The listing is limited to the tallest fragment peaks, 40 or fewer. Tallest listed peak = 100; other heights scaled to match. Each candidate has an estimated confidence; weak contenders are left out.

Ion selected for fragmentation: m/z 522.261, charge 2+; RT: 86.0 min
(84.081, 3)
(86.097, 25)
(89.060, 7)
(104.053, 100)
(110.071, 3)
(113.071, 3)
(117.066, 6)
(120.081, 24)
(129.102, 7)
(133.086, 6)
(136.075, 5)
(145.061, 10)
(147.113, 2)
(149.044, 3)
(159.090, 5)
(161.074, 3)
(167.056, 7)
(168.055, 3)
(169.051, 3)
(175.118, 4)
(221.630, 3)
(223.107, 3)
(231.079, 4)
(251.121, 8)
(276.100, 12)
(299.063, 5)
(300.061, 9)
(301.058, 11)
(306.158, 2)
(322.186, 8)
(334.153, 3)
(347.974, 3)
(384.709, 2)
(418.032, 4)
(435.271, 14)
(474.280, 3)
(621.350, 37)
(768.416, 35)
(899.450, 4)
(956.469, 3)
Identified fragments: y2+ = 322.186 | y3+ = 435.271 | y4+ = 621.350 | y5+ = 768.416 | y5++ = 384.709 | y6+ = 899.450 | y7+ = 956.469 | b2+ = 145.061 | b3+ = 276.100 | a2+ = 117.066 | int. FW-CO = 306.158 | int. FW = 334.153 | imm L/I = 86.097 | imm M = 104.053 | imm F = 120.081 | imm W = 159.090
Rank 1: SGMFWLRF
Conf.: 0.99
Could also be: nothing close
Modifications: none; Explained intensity: 73%; Bond coverage: 6 of 7; Source protein: Cytochrome b-c1 complex subunit 1, mitochondrial (UQCRC1, P31930); Position in protein: 473-480; Order not fixed by the main ion series: R7-F8

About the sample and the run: Organism(s): Homo sapiens. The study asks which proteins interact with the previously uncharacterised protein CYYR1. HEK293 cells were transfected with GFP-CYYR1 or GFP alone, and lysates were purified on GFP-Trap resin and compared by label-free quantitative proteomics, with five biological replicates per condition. The sample: strain: HEK293; material: cell lysate; extract: GFP-Trap affinity pull-down. Digest: trypsin. Data were collected with HCD fragmentation on Q Exactive HF-X.